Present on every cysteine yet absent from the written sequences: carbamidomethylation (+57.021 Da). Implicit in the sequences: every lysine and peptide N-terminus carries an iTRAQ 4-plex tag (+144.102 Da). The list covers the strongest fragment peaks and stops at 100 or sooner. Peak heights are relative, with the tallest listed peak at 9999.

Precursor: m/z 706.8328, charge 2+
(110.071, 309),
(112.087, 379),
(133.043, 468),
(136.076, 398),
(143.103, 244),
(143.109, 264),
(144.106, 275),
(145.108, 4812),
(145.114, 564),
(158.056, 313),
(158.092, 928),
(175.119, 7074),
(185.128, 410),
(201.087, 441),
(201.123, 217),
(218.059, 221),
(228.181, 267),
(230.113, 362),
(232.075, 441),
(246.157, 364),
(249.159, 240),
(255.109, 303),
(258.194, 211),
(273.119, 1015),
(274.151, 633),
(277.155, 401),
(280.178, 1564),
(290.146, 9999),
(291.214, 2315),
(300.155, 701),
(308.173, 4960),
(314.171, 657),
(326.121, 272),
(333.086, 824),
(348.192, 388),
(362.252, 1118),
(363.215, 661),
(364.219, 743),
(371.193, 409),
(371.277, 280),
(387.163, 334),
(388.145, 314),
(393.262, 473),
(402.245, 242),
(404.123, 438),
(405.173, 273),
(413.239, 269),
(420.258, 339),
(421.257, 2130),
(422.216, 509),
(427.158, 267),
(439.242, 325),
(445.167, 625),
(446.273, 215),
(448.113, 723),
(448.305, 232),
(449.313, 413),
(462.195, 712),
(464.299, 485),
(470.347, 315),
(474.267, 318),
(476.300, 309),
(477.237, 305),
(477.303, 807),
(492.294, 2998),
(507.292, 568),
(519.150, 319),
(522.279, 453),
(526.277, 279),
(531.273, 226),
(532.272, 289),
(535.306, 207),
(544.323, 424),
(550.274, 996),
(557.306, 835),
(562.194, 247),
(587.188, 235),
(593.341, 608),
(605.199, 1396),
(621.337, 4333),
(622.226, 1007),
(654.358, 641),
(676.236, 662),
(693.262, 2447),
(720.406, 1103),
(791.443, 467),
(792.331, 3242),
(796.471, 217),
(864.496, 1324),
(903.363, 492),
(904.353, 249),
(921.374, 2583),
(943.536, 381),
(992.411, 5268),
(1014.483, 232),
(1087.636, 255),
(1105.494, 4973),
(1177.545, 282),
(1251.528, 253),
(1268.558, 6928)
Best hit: YLAEVACGDDR
Assignment confidence: 0.99
Formula: C56[13C]3H93N16[15N]O21S
Calculated mass: 1411.6524 Da
Error: -0.9 ppm
Matched intensity: 71%
Backbone bonds with an ion: 10 of 10
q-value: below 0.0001
Protein match: 14-3-3 protein theta (Ywhaq, P68254)
Location: 128-138
Order not fixed by the main ion series: none
Assignments: y1 +R 175.12, y2 +D 290.15, y3 +D 405.17, y4 +G 462.20, y5 +C 622.23, y6 +A 693.26, y7 +V 792.33, y8 +E 921.37, y9 +A 992.41, y10 +L 1105.49, b1 +Y 308.17, b2 +L 421.26, b3 +A 492.29, b4 +E 621.34, b5 +V 720.41, b6 +A 791.44, y1-NH3 158.09, y2-NH3 273.12, y3-H2O 387.16, y3-NH3 388.15, y4-NH3 445.17, y5-NH3 605.20, y6-NH3 676.24, y8-H2O 903.36, y8-NH3 904.35, a1 280.18, a2 393.26, a3 464.30, a4 593.34, internal LA 185.13, internal AE 201.09, internal CG 218.06, internal AC 232.08, internal AEV 300.16, internal LAE 314.17, internal CGD 333.09, internal AEVA 371.19, internal ACGD 404.12, internal LAEV 413.24, internal CGDD 448.11, immonium R-NH3 112.09, immonium C(cam) 133.04, immonium Y 136.08, whole tag 145.11

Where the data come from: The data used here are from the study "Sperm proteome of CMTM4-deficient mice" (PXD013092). Biological source: Mus musculus. Sample details: material: sperm; itraq mix: Cmtm4 knockout and wild type. The digesting enzyme was trypsin. Instrument: Q Exactive.